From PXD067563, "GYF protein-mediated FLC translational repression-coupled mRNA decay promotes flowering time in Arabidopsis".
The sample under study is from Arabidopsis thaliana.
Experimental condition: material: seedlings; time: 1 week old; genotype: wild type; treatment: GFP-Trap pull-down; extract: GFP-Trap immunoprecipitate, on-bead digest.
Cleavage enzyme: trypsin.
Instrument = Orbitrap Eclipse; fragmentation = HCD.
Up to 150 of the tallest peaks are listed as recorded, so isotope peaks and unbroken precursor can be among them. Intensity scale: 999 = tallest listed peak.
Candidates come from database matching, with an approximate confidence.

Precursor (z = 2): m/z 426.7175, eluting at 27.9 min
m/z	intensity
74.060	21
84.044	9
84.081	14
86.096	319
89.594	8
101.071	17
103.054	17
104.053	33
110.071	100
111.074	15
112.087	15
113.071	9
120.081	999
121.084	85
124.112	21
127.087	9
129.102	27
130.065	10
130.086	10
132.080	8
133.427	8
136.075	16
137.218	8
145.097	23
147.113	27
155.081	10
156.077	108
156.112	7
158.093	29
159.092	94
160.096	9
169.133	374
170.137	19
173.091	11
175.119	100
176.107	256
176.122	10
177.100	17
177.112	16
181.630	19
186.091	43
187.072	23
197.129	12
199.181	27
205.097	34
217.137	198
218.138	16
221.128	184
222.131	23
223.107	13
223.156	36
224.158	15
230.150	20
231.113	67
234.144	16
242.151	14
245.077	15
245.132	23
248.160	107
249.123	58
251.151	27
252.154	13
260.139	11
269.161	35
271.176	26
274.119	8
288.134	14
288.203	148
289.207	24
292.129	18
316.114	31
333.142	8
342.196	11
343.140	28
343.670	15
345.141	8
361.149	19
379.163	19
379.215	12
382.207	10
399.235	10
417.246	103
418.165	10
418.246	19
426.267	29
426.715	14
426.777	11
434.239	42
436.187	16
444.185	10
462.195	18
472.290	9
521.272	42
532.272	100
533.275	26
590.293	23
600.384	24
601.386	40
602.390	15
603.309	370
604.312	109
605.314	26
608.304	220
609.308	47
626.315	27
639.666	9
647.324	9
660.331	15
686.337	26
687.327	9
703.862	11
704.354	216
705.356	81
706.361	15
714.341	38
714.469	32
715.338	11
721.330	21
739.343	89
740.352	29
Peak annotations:
86.10: immonium L/I
608.30: y5
217.14: a2
248.16: y2
159.09: immonium W
739.34: y6
609.31: y5 13C
434.24: y3
521.27: y4
104.05: immonium M
740.35: y6 13C
343.14: int SSW-H2O
129.10: y1-H2O
147.11: y1
245.13: b2
590.29: y5-H2O
721.33: y6-H2O
74.06: immonium T
230.15: y2-H2O
361.15: int SSW
462.20: int SSWT
218.14: a2 13C
426.72: precursor^2
84.08: immonium K-NH3
130.09: y1-NH3
160.10: immonium W 13C
Peptide call: LMSSWTK, probability 99%
Elemental formula: C38H61N9O11S
Calculated monoisotopic mass: 851.4211 Da
Intensity explained: 24%
Bond coverage: 6 of 6
Stretches of unproven order: none
Further peaks fit a co-eluting peptide: FTADELR/2 at m/z 426.22, with y1 175.12, b2 249.12, y2 288.20, y3 417.25, y4 532.27, y5 603.31, y6 704.35